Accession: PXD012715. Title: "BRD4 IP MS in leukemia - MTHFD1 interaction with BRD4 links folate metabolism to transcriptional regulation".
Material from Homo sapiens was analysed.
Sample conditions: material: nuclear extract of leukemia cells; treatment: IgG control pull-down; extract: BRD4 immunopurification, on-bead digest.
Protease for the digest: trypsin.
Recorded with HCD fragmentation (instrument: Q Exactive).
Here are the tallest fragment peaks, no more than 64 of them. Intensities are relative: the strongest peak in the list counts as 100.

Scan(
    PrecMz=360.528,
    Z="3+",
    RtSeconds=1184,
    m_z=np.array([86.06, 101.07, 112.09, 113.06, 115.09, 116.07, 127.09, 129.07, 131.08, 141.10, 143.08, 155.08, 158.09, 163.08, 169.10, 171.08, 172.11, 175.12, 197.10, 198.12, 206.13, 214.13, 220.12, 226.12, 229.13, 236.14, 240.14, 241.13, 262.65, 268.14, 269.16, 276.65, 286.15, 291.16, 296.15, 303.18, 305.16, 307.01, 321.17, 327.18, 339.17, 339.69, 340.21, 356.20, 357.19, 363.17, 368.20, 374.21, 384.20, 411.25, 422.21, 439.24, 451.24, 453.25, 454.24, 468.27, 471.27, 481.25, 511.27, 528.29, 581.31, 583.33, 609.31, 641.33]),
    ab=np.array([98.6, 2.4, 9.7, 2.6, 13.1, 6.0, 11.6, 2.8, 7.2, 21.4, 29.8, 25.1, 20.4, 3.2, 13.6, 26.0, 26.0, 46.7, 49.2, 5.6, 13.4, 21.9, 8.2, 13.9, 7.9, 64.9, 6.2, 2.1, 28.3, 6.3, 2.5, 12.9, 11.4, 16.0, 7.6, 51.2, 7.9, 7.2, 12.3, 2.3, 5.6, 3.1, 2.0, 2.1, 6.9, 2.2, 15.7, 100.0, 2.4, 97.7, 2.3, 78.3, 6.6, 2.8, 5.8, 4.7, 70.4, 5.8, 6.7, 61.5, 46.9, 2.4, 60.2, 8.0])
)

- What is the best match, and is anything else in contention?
  GRPGAP(+15.99)GPAGAR
How sure: 90%

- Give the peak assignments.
  374.21 y4+
411.25 a5+
439.24 b5+
471.27 y5+
236.14 y5++
528.29 y6+
609.31 b7+
303.18 y3+
197.10 b2-NH3+
581.31 a7+
175.12 y1+
143.08 int P(+15.99)G-CO
171.08 int P(+15.99)G
155.08 int PG
214.13 b2+
141.10 int PA-CO
158.09 y1-NH3+
368.20 b4+
226.12 int PGA
169.10 int PA
276.65 b6++
321.17 y7++
127.09 int PG-CO
286.15 y3-NH3+
112.09 R-NH3 immonium
220.12 b5++
641.33 y7+
229.13 y2-NH3+
305.16 b7++
296.15 b7-H2O++
357.19 y4-NH3+
511.27 y6-NH3+
454.24 y5-NH3+
339.17 int PGAP(+15.99)
129.07 int GA
101.07 int GA-CO
422.21 b5-NH3+
340.21 a4+